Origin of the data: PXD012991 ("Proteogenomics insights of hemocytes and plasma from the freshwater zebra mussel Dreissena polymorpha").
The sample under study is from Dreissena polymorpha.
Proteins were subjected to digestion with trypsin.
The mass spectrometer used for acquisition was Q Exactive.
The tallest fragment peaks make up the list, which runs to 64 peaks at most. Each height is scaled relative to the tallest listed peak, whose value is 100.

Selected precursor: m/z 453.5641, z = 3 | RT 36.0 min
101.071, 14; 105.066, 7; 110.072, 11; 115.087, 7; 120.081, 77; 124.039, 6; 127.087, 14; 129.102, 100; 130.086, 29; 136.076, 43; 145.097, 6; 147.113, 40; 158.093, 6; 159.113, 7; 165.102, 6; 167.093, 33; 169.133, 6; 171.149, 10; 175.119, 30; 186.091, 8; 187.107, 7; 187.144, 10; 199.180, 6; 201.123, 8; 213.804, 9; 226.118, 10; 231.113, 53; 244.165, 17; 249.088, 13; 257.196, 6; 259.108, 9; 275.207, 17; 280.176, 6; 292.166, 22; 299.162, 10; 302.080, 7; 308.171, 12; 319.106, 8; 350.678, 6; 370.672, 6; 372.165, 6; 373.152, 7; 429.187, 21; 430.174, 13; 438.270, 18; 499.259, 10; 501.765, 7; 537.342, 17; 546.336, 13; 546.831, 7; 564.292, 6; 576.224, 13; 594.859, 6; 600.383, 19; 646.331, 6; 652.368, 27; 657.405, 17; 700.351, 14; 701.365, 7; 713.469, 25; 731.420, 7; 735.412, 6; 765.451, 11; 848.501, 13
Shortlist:
1) QFNGM(ox)IDVYKK (99%)
Mods: oxidation on M5
Precursor error: +0.3 ppm
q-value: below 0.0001
Protein match: ADP/ATP translocase (DPMN_023716, A0A9D4RBM8)
Residues: 160-170
Organism: Dreissena polymorpha
Precursor neutral mass: 1357.670 Da
Peaks accounted for: 101.071 (a1); 120.081 (F immonium); 129.102 (y1-H2O); 130.086 (y1-NH3); 136.076 (Y immonium); 147.113 (y1); 257.196 (y2-H2O); 259.108 (b2-NH3); 275.207 (y2); 319.106 (int. NGM(ox)); 372.165 (b3-H2O); 373.152 (b3-NH3); 429.187 (b4-H2O); 430.174 (b4-NH3); 438.270 (y3); 537.342 (y4); 576.224 (b5-H2O); 652.368 (y5); 765.451 (y6)